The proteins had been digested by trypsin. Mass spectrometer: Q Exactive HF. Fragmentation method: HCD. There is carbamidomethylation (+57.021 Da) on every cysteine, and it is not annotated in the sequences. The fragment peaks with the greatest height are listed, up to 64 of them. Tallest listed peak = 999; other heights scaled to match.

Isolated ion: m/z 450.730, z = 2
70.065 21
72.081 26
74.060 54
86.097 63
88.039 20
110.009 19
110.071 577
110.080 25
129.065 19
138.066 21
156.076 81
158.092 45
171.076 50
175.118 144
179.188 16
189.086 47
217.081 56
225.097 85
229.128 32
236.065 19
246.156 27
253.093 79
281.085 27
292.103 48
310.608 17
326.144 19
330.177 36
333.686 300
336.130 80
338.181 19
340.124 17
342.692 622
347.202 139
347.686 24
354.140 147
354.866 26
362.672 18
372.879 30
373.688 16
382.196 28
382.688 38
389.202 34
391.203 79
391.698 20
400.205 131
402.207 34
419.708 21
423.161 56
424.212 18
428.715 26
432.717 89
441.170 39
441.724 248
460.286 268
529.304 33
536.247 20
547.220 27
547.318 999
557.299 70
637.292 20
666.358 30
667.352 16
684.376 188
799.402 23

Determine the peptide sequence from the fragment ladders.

The neutral mass is 899.445 Da for the 2+ precursor at m/z 450.730.

y series, read from the C-terminus, beginning at water plus a proton (19.018):
y1 175.118: +156.100 = R
y2 246.156: +71.038 = A
y3 347.202: +101.046 = T
y4 460.286: +113.084 = L/I
y5 547.318: +87.032 = S
y6 684.376: +137.058 = H
y7 799.402: +115.026 = D
From the last y ion to the whole peptide (MH+): 101.05 = T

Here is the b series, read from the N-terminus and starting from a proton (1.007):
b2 217.081: +216.074 = a gap consistent with D + T, or E + S
b3 354.140: +137.059 = H
b4 441.170: +87.030 = S

So the match is TDHSITAR, and its mass works out to 899.446 Da. Note that the steps do not separate L from I.

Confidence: very strong
Peaks accounted for: 74.060 is a1+ | 86.097 is L/I immonium | 88.039 is D immonium | 110.071 is H immonium | 158.092 is y1-NH3+ | 175.118 is y1+ | 189.086 is a2+ | 217.081 is b2+ | 225.097 is int HS | 229.128 is y2-NH3+ | 246.156 is y2+ | 253.093 is int DH | 326.144 is a3+ | 330.177 is y3-NH3+ | 333.686 is y6-H2O++ | 336.130 is b3-H2O+ | 338.181 is int HSI | 340.124 is int DHS | 342.692 is y6++ | 347.202 is y3+ | 354.140 is b3+ | 391.203 is y7-H2O++ | 400.205 is y7++ | 423.161 is b4-H2O+ | 441.170 is b4+ | 441.724 is parent-H2O++ | 460.286 is y4+ | 529.304 is y5-H2O+ | 536.247 is b5-H2O+ | 547.318 is y5+ | 637.292 is b6-H2O+ | 667.352 is y6-NH3+ | 684.376 is y6+ | 799.402 is y7+